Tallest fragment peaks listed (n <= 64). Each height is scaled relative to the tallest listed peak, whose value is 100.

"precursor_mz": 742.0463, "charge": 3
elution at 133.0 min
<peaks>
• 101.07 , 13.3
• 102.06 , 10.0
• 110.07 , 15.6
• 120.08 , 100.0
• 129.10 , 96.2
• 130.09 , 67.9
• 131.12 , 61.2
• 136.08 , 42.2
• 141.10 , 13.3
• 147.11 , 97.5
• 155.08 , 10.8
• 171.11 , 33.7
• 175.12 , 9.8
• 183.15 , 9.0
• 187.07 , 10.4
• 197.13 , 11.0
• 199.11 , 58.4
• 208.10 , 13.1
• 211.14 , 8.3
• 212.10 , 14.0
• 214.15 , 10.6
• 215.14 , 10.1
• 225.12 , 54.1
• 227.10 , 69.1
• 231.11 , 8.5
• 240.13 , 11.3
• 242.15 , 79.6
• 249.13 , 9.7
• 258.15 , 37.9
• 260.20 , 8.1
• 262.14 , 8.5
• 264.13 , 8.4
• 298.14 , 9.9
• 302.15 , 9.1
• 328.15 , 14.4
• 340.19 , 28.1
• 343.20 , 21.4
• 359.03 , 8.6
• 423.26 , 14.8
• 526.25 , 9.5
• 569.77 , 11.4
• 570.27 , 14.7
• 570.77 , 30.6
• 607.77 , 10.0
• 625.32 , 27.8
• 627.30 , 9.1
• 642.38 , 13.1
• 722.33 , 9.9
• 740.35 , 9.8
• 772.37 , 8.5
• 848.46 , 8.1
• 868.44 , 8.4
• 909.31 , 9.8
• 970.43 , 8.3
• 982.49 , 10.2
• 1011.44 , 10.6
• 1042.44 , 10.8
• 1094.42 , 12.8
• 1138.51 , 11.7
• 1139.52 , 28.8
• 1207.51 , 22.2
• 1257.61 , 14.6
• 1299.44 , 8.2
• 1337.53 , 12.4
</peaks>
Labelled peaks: [(147.11, "y1 +K"), (260.20, "y2 +L"), (423.26, "y3 +Y"), (625.32, "y5 +SD"), (740.35, "y6 +D"), (982.49, "y8 +NK"), (1257.61, "y10 +FQ"), (242.15, "b2 +IQ"), (343.20, "b3 +T"), (868.44, "b8"), (129.10, "y1-H2O"), (130.09, "y1-NH3"), (722.33, "y6-H2O"), (225.12, "b2-NH3"), (214.15, "a2"), (328.15, "int. TPE"), (340.19, "int. PEL"), (526.25, "int. PELGE"), (101.07, "immonium Q"), (102.06, "immonium E"), (120.08, "immonium F"), (136.08, "immonium Y")]
Potential peptides:
#1 IQTPELGEVFQNKDSDYLK: 99%
PTMs: none
Molecular formula: C99H154N24O34
Theoretical neutral mass: 2223.1059 Da
Precursor mass error: +5.0 ppm
Share of listed intensity explained: 52%
Protein: Transport and Golgi organization protein 1 homolog (MIA3, Q5JRA6)
Location: 836-854
Protein's organism: Homo sapiens
Neutral mass: 2223.117 Da

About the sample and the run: Species sampled: Homo sapiens. Recorded for this sample: material: primary fibroblasts; treatment: interleukin 1-beta; extract: cytoplasmic fraction; method: Q Exactive, data-dependent, label-free. The proteins had been digested by trypsin. Fragmentation = HCD.